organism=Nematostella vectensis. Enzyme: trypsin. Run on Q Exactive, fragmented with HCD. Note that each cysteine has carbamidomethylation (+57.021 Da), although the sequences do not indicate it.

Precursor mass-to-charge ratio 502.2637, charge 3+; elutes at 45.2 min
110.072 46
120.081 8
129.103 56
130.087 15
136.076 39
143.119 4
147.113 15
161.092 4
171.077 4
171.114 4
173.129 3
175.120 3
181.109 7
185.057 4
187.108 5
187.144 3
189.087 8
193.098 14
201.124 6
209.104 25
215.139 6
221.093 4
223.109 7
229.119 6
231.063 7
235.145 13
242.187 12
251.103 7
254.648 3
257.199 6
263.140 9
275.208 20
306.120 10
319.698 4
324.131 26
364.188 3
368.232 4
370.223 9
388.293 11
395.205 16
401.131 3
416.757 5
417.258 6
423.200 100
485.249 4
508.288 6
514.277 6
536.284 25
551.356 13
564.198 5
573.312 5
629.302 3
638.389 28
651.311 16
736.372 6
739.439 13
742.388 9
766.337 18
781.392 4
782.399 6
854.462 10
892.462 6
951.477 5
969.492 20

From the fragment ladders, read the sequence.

The precursor, m/z 502.2637 with charge state 3+, has neutral mass 1503.769 Da.

y fragments, read from the C-terminus, starting with one water and one proton (19.018):
y1 147.113: +128.095 = K
y2 275.208: +128.095 = K
y3 388.293: +113.085 = L/I
y4 551.356: +163.063 = Y
y5 638.389: +87.033 = S
y6 739.439: +101.050 = T
y7 854.462: +115.023 = D
y8 969.492: +115.030 = D
Gap between the last y ion and the whole peptide (MH+): 535.28 = an unresolved gap

b ladder, read from the N-terminal end, beginning with a proton (1.007):
b2 209.104: +208.097 = a gap (could be A + H, in either order)
b3 324.131: +115.027 = D
b4 423.200: +99.069 = V
b5 536.284: +113.084 = L/I
b6 651.311: +115.027 = D
b7 766.337: +115.026 = D

These steps get as far as <208.097>DVLDDTSYLKK, leaving the gaps open. Each L may be isoleucine.

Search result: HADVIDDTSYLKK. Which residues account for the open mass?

HA weighs 208.096, for the gap of 208.097.
The whole peptide comes to 1503.757 Da, against 1503.769 measured.

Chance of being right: 0.99
Fragment annotation: 110.072 [immonium H], 129.103 [y1-H2O], 130.087 [y1-NH3], 136.076 [immonium Y], 147.113 [y1], 161.092 [int(TS-CO)], 171.077 [int(TS-H2O)], 181.109 [a2], 189.087 [int(TS)], 201.124 [int(ID-CO)], 209.104 [b2], 223.109 [int(SY-CO)], 229.119 [int(ID)], 231.063 [int(DD)], 242.187 [int(LK)], 251.103 [int(SY)], 257.199 [y2-H2O], 275.208 [y2], 306.120 [b3-H2O], 319.698 [y5^2], 324.131 [b3], 364.188 [int(SYL)], 370.223 [y6^2], 388.293 [y3], 395.205 [a4], 423.200 [b4], 485.249 [y8^2], 508.288 [a5], 536.284 [b5], 551.356 [y4], 638.389 [y5], 651.311 [b6], 739.439 [y6], 766.337 [b7], 854.462 [y7], 951.477 [y8-H2O], 969.492 [y8]